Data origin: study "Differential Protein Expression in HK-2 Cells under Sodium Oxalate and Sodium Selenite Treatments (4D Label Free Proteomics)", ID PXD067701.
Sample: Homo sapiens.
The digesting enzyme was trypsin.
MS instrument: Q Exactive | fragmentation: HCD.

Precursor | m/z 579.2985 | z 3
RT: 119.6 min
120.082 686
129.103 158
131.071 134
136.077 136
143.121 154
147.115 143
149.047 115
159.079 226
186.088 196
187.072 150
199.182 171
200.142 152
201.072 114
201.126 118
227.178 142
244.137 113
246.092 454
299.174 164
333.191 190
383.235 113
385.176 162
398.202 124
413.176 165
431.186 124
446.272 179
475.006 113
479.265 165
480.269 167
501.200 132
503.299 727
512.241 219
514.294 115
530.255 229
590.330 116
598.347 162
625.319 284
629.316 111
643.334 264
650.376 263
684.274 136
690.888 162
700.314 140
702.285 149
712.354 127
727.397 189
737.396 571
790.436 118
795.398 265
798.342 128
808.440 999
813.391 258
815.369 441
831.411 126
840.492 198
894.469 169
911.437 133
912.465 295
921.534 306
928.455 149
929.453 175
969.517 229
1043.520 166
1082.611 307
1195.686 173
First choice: DADQASNILASFGLSAR
Certainty: confident, 99%
Elemental formula: C73H118N22O27 | Theoretical neutral mass: 1734.8537 Da | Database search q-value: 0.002 | Protein's organism: Homo sapiens | Neutral mass: 1734.874 Da | Specificity: one end was not made by the enzyme
Interpreted peaks: immonium F at 120.082, a2 at 159.079, b2 at 187.072, y3 at 333.191, y4 at 446.272, b5 at 501.200, y5 at 503.299, y6 at 650.376, b7-H2O at 684.274, b7 at 702.285, y7 at 737.396, y8-H2O at 790.436, b8-NH3 at 798.342, y8 at 808.440, b8 at 815.369, b9-NH3 at 911.437, y9 at 921.534, b9 at 928.455, b9 isotope at 929.453